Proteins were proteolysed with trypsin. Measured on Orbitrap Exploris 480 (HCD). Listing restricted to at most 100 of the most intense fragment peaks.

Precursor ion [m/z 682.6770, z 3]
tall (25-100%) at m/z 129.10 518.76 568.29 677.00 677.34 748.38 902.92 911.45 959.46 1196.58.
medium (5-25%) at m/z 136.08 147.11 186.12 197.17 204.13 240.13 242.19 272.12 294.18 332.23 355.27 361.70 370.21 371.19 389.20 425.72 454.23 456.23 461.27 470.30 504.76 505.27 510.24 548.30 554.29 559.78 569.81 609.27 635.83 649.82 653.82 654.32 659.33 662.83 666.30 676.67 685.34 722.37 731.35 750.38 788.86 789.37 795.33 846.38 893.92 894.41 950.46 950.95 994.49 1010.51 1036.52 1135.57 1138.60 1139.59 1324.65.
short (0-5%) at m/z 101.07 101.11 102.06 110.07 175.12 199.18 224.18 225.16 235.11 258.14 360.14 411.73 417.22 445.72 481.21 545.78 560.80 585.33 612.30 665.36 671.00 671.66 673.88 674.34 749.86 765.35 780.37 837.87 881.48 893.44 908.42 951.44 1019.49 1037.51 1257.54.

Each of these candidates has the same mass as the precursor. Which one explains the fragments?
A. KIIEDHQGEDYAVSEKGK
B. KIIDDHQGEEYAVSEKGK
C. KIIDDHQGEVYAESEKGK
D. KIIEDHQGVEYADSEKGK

Best fit: C
Matched b and y ions by option: 13 for A, 27 for B, 34 for C and 12 for D.

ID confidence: 99%
Fragment assignments: 101.07 is Q immonium, 101.11 is a1+, 102.06 is E immonium, 110.07 is H immonium, 129.10 is y1-H2O+, 136.08 is Y immonium, 147.11 is y1+, 186.12 is y2-H2O+, 204.13 is y2+, 224.18 is b2-H2O+, 225.16 is b2-NH3+, 235.11 is int YA, 240.13 is int EK-H2O, 242.19 is b2+, 258.14 is int EK, 332.23 is y3+, 355.27 is b3+, 361.70 is b6++, 417.22 is b7-NH3++, 425.72 is b7++, 445.72 is b8-NH3++, 454.23 is b8++, 456.23 is y8++, 461.27 is y4+, 470.30 is b4+, 481.21 is int IDDH, 510.24 is b9-NH3++, 518.76 is b9++, 548.30 is y5+, 559.78 is b10-NH3++, 568.29 is b10++, 585.33 is b5+, 649.82 is b11++, 653.82 is y12-H2O++, 654.32 is y12-NH3++, 659.33 is y6-H2O+, 662.83 is y12++, 676.67 is prec-H2O+++, 677.00 is prec-NH3+++, 677.34 is y6+, 685.34 is b12++, 722.37 is b6+, 731.35 is y13++, 748.38 is y7+, 749.86 is b13++, 780.37 is y14-NH3++, 788.86 is y14++, 837.87 is y15-NH3++, 846.38 is y15++, 893.44 is y8-H2O+, 893.92 is y16-H2O++, 894.41 is y8-NH3+, 902.92 is y16++, 911.45 is y8+, 950.46 is b17++, 950.95 is y17-NH3++, 959.46 is y17++, 1010.51 is y9+, 1019.49 is b9-NH3+, 1036.52 is b9+, 1135.57 is b10+, 1196.58 is y11+, 1324.65 is y12+